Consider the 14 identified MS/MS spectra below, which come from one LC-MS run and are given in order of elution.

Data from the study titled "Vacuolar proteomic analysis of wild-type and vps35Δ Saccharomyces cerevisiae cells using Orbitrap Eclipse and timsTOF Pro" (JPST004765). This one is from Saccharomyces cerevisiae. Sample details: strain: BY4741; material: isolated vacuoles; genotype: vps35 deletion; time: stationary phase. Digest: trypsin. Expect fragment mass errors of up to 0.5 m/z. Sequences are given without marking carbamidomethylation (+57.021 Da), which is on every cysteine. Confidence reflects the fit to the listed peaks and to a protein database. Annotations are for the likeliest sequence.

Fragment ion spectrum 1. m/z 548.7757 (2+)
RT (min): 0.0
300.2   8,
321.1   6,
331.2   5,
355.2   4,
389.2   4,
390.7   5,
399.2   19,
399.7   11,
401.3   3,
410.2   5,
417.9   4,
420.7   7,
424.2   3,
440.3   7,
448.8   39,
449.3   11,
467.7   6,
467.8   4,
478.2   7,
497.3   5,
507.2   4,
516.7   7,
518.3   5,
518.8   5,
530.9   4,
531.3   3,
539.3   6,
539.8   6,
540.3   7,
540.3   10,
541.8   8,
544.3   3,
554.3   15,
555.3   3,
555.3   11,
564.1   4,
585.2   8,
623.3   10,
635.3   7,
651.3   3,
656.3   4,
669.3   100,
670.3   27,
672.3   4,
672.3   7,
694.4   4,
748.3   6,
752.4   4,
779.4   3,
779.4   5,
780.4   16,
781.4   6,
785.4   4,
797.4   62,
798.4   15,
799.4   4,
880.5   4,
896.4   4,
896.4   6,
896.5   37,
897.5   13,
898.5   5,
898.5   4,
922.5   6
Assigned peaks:
b3 300.2
y7(2+) 399.2
b4-H2O 410.2
y8(2+) 448.8
y4 497.3
y5 554.3
y5 iso1 555.3
y6 669.3
y6 iso1 670.3
y7-NH3 780.4
y7-NH3 iso1 781.4
b8 785.4
y7 797.4
y7 iso1 798.4
y8 896.5
y8 iso1 897.5
b9 922.5
Match: TVVQN(deam)GANHR 0.98

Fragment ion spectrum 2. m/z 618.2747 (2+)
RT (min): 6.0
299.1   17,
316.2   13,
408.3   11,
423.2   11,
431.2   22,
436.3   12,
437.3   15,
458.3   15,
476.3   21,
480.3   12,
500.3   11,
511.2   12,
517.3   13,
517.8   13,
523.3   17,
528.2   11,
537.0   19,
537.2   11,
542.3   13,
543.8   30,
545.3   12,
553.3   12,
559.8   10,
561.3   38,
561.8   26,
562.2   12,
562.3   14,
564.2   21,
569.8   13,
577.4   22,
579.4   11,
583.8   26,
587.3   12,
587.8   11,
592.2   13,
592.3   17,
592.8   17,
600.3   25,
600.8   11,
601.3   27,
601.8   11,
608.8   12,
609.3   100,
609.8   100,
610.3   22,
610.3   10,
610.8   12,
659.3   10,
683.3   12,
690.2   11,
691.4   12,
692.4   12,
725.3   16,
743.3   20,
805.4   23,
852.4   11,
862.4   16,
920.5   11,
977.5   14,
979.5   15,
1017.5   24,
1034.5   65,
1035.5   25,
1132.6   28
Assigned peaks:
b4-NH3 299.1
b4 316.2
b5 431.2
y4-H2O 458.3
y4 476.3
y10(2+) 517.8
b6-NH3 528.2
b6 545.3
y11(2+) 561.3
y5 577.4
prec-H2O(2+) 609.3
b7 659.3
y6 691.4
b8-NH3 743.3
y7 805.4
y8 920.5
y9 977.5
y10-NH3 1017.5
y10 1034.5
y10 iso1 1035.5
Match: NSGGN(deam)NNTTDLK 0.95

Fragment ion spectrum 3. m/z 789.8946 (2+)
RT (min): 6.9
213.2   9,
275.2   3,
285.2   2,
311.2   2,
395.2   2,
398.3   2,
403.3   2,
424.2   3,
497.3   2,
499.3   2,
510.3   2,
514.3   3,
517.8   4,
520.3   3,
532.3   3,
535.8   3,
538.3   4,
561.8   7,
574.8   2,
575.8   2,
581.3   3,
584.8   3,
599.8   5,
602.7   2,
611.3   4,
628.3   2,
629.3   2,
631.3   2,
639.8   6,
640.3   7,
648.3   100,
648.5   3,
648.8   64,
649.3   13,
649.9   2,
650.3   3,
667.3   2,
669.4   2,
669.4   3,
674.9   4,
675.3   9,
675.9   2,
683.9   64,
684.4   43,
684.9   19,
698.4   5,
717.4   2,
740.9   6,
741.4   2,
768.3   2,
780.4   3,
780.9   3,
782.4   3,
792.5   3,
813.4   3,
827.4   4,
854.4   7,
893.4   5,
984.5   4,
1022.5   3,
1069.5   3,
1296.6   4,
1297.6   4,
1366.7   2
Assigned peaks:
b2 213.2
y2 275.2
y3 403.3
b5 510.3
y4-H2O 514.3
y4 532.3
y10(2+) 599.8
y11(2+) 648.3
y5 669.4
y12(2+) 683.9
y6-NH3 780.4
prec-H2O(2+) 780.9
b8 782.4
y7 854.4
b9-NH3 893.4
y9 1069.5
y12 1366.7
Match: VIAPESQGQHEQQK 0.99

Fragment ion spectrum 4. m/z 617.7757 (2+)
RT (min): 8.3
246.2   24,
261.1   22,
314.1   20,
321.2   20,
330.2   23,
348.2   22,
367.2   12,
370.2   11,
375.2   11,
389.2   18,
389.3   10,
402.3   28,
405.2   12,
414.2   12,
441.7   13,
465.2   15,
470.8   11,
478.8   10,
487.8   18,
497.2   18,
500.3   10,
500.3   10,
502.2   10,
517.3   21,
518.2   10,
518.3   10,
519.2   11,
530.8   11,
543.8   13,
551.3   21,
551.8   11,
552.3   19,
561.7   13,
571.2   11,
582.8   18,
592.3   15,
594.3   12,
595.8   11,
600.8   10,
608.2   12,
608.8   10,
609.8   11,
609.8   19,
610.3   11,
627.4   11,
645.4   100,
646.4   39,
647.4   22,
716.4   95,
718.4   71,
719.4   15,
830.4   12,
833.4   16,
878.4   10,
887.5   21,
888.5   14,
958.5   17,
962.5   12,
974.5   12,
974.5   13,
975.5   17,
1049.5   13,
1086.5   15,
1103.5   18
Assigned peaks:
b2 261.1
b3-H2O 330.2
b3 348.2
y3 402.3
b4 405.2
y9(2+) 487.8
y4-NH3 500.3
b5-NH3 502.2
y4 517.3
b5 519.2
prec-H2O(2+) 608.8
y5-H2O 627.4
y5 645.4
y5 iso1 646.4
y6 716.4
b7 718.4
b7 iso1 719.4
y7 830.4
b8 833.4
y8 887.5
y8 iso1 888.5
y9 974.5
y10-NH3 or b10-NH3 1086.5
y10 1103.5
Match: MESGNAQDNRL 0.99

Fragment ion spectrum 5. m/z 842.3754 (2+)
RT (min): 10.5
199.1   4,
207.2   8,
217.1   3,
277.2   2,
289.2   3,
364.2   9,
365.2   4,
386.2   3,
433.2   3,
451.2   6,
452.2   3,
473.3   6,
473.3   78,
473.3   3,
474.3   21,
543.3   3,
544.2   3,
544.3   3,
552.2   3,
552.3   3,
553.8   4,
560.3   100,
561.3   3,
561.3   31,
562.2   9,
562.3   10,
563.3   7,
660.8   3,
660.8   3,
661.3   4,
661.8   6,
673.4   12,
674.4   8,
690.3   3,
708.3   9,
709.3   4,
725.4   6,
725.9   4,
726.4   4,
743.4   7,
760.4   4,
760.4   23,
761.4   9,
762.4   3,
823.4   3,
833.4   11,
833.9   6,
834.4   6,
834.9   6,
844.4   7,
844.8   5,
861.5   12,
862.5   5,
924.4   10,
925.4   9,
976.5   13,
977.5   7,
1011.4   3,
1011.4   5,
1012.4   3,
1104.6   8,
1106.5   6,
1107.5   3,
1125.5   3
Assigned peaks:
a2 207.2
b2-H2O 217.1
y2 289.2
b3 364.2
b4-H2O 433.2
b4 451.2
y4 473.3
y5-NH3 543.3
a5 552.2
y5 560.3
y5 iso1 561.3
y12(2+) 660.8
y6 673.4
b6-H2O 690.3
b6 708.3
b6 iso1 709.3
y13(2+) 725.4
y7-NH3 743.4
y7 760.4
y7 iso1 761.4
b7 823.4
prec-H2O(2+) 833.4
y8-NH3 844.4
y8 861.5
y8 iso1 862.5
b8 924.4
y9 976.5
y9 iso1 977.5
b9 1011.4
b9 iso1 1012.4
y10 1104.6
b10-H2O 1106.5
Match: SFESEQDTSISPSNR 0.99

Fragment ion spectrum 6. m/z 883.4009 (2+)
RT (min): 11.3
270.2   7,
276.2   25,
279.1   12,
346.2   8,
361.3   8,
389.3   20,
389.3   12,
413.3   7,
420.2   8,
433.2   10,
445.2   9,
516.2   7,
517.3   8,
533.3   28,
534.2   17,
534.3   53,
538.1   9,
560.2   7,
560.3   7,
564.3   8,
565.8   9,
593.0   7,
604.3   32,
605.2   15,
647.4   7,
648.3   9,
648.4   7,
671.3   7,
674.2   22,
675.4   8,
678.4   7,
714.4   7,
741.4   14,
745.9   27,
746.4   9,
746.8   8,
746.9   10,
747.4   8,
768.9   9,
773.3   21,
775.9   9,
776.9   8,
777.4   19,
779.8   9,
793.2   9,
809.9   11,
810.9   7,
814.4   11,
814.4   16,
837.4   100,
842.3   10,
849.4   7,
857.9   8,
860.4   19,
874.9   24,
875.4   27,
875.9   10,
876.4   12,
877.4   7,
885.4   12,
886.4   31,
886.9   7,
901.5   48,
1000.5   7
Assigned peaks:
b2 or y2 276.2
a3 361.3
b3 389.3
y4 420.2
y5-H2O 516.2
y5-NH3 517.3
y5 534.3
b5 560.3
b6 674.2
b6 iso1 675.4
y14(2+) 745.9
y7 747.4
y15(2+) 809.9
y8 876.4
y8 iso1 877.4
Match: FQIGNNESENVNSGEK 0.99

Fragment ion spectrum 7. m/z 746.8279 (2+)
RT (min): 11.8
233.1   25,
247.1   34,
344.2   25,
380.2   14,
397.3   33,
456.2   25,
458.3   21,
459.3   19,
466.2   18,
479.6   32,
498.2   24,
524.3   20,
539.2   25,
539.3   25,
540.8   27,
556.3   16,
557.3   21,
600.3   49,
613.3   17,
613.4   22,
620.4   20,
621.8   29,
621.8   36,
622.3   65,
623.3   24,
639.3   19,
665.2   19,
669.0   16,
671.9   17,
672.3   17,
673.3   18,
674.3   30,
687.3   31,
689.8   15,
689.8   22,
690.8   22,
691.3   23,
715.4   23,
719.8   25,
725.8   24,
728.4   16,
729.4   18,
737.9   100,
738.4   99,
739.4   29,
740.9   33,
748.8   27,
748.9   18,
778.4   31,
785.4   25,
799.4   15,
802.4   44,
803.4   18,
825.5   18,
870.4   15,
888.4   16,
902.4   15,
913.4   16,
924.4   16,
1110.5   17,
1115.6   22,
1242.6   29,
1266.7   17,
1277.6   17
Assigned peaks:
y2-H2O 233.1
y3 380.2
a4 458.3
b5 600.3
b11(2+) 621.8
y6-H2O 673.3
b12(2+) or a6 687.3
y6 691.3
b6 715.4
prec-H2O(2+) 737.9
y7 778.4
b7-NH3 785.4
b7 802.4
b7 iso1 803.4
b11 1242.6
Match: KEDINDSPDVEMT 0.99

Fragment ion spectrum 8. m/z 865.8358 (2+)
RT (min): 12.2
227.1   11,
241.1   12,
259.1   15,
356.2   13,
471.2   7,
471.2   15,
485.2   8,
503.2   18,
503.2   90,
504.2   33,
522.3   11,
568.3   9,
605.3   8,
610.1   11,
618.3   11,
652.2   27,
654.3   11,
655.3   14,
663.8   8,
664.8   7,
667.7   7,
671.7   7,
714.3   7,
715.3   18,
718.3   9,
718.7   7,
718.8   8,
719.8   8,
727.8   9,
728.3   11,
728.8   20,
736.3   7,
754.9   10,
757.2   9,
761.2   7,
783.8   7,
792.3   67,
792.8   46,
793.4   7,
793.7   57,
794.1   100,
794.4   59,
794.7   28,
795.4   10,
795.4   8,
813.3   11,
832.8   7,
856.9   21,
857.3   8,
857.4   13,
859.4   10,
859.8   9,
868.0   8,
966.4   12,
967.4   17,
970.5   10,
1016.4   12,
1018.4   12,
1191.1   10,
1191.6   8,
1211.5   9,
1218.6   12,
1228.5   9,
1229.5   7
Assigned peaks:
b2-H2O 241.1
b2 259.1
b3-H2O 356.2
b4-H2O 471.2
y4-H2O 485.2
y4 503.2
y4 iso1 504.2
y5 618.3
b5 652.2
y6 715.3
b12(2+) or y12-H2O(2+) 727.8
b13(2+) or y13-H2O(2+) 792.3
prec-H2O(2+) 856.9
y8 966.4
b8 1016.4
b10-NH3 1211.5
b10 1228.5
b10 iso1 1229.5
Match: EEDDYLHNPDPEEE 0.99

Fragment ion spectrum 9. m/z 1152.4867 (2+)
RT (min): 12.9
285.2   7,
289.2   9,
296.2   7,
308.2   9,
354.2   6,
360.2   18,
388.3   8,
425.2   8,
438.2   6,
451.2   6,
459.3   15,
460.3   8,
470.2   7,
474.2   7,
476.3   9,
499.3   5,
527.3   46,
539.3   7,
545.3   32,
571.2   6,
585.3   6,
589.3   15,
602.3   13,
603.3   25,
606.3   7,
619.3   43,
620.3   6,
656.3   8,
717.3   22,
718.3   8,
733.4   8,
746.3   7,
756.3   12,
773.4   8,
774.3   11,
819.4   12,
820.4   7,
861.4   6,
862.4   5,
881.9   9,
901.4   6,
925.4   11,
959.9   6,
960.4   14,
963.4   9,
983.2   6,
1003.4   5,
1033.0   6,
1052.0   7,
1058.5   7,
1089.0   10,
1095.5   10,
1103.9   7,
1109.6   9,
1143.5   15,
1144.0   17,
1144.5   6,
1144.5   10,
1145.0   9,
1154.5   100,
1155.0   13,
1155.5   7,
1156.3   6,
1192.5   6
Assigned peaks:
y2 289.2
y3 388.3
y4 459.3
b7 474.2
b8-H2O 527.3
b8 545.3
b9-NH3 585.3
b9 602.3
y5 619.3
y5 iso1 620.3
b10 717.3
b10 iso1 718.3
a11 746.3
b11-H2O 756.3
b11 774.3
y7 819.4
y7 iso1 820.4
b12 861.4
b13 960.4
a14 1095.5
prec-H2O(2+) 1143.5
b15-H2O 1192.5
Match: GAGGGSSAGN(deam)GSVYSCDSLCAVNR 0.90

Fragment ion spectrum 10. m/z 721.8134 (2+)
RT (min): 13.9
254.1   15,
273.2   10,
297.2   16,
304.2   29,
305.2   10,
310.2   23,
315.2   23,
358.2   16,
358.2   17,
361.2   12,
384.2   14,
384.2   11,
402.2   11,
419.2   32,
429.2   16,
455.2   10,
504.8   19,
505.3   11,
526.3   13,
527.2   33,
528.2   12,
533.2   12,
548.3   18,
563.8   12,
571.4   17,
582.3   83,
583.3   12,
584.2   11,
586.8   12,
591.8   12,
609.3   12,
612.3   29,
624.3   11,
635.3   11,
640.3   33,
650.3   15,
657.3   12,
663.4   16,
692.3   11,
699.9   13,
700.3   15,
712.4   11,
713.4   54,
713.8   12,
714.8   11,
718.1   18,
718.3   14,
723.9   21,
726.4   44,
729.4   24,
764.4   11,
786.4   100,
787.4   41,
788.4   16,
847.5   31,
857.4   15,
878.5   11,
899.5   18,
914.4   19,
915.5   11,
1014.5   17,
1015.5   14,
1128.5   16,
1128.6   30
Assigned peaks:
b3-H2O 297.2
y2 304.2
b3 315.2
y3-NH3 402.2
y3 419.2
b4 429.2
b5-NH3 527.2
b5-NH3 iso1 528.2
y4 582.3
y4 iso1 583.3
b6-NH3 640.3
b6 657.3
y5 729.4
y6 786.4
y6 iso1 787.4
y7 899.5
y8 1014.5
y8 iso1 1015.5
y9 1128.6
Match: ANENDLGFYDER 0.99

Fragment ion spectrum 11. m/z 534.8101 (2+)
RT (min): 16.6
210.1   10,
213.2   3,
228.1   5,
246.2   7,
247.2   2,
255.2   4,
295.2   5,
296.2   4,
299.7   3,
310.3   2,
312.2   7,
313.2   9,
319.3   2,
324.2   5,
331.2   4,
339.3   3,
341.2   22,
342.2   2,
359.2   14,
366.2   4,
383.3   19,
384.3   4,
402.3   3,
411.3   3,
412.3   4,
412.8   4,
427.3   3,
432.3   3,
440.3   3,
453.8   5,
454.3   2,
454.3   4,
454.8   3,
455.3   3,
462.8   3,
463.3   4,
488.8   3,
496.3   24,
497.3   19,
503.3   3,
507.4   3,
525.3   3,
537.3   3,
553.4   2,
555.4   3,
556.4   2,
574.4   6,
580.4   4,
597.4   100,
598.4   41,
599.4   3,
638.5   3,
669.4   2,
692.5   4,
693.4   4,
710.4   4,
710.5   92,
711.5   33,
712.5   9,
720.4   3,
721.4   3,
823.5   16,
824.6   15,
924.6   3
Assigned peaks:
b3-H2O 228.1
b3 246.2
y2-NH3 295.2
y2 312.2
a4 331.2
b4-H2O 341.2
b4 359.2
y3-NH3 366.2
y3 383.3
y3 iso1 384.3
b5-H2O 454.3
y4 496.3
b6-H2O 555.4
y5-NH3 580.4
y5 597.4
y5 iso1 598.4
y6-H2O 692.5
y6 710.5
y6 iso1 711.5
y7 823.5
y8 924.6
Match: GSTILTIAHR 0.99

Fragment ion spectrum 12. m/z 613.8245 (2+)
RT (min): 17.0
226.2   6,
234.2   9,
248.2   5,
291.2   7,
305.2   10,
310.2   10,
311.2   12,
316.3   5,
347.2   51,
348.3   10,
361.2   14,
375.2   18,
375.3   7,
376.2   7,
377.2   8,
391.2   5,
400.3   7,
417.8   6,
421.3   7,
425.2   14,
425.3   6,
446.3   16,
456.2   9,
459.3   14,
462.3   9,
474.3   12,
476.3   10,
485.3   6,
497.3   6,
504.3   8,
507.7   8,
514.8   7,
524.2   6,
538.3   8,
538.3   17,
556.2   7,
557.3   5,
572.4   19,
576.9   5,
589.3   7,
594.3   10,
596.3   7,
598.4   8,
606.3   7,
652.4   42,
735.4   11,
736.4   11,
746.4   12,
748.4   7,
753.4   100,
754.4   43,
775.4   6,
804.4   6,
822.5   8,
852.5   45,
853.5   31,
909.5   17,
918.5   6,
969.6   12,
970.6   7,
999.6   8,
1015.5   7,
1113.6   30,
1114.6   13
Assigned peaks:
y2 310.2
a4 347.2
b4 375.2
y6(2+) 377.2
y3 425.2
a5 446.3
b5-H2O 456.2
b5 474.3
y4 538.3
y5 652.4
y6-H2O 735.4
y6 753.4
y6 iso1 754.4
y7 852.5
y7 iso1 853.5
y8 999.6
y10 1113.6
y10 iso1 1114.6
Match: IGGFVTNLN(deam)YK 0.95

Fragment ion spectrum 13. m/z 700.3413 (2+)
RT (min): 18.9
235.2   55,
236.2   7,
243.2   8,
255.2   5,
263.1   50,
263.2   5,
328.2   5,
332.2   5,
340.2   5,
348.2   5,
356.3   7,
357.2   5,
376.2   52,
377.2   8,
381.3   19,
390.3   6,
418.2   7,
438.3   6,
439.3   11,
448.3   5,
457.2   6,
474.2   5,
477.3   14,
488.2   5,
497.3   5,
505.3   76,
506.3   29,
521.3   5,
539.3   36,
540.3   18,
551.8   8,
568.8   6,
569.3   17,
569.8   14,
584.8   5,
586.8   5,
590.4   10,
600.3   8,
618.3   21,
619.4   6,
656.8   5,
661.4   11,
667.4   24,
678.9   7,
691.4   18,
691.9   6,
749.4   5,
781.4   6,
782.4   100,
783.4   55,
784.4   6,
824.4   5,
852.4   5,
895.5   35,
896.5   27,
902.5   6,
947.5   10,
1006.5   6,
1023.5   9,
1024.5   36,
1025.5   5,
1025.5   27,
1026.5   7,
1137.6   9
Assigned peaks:
a2 235.2
b2 263.1
a3 348.2
b3 376.2
b3 iso1 377.2
y3 381.3
y4 438.3
y8-H2O(2+) 439.3
y8(2+) 448.3
a4 477.3
b4 505.3
b4 iso1 506.3
y5-H2O 521.3
y5 539.3
y10(2+) 569.3
a5 590.4
b5-H2O 600.3
b5 618.3
b5 iso1 619.4
y6 667.4
prec-H2O(2+) 691.4
y7 782.4
y7 iso1 783.4
y8 895.5
y9-H2O 1006.5
y9 1024.5
y9 iso1 1025.5
y10 1137.6
Match: DFIELN(deam)QTGFSK 0.98

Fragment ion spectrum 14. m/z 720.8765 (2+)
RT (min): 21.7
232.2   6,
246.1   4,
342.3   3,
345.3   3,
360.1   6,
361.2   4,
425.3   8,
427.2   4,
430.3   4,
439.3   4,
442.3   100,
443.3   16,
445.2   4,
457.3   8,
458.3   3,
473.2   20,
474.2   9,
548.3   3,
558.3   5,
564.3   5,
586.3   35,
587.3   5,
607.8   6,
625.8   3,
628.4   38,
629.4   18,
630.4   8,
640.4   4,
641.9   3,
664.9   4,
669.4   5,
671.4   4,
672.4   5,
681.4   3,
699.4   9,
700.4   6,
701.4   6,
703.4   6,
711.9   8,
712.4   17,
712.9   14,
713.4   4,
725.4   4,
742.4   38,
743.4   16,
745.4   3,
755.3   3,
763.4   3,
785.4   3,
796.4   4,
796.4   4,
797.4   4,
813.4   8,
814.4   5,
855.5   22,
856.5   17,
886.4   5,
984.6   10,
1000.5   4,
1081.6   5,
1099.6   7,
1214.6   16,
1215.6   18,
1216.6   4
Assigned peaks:
y2 232.2
b3 342.3
y3 345.3
y4-NH3 425.3
b4-H2O 439.3
y4 442.3
y4 iso1 443.3
b4 457.3
b4 iso1 458.3
a5 558.3
b5 586.3
b5 iso1 587.3
y10(2+) 607.8
y5 628.4
y5 iso1 629.4
a6 671.4
b6-H2O 681.4
b6 699.4
prec-H2O(2+) 711.9
y6-NH3 725.4
y6 742.4
y6 iso1 743.4
a7 785.4
b7-NH3 796.4
b7 813.4
b7 iso1 814.4
y7 855.5
y8 984.6
y9-H2O 1081.6
y9 1099.6
y10 1214.6
Match: LIDDELNWPLGR 0.99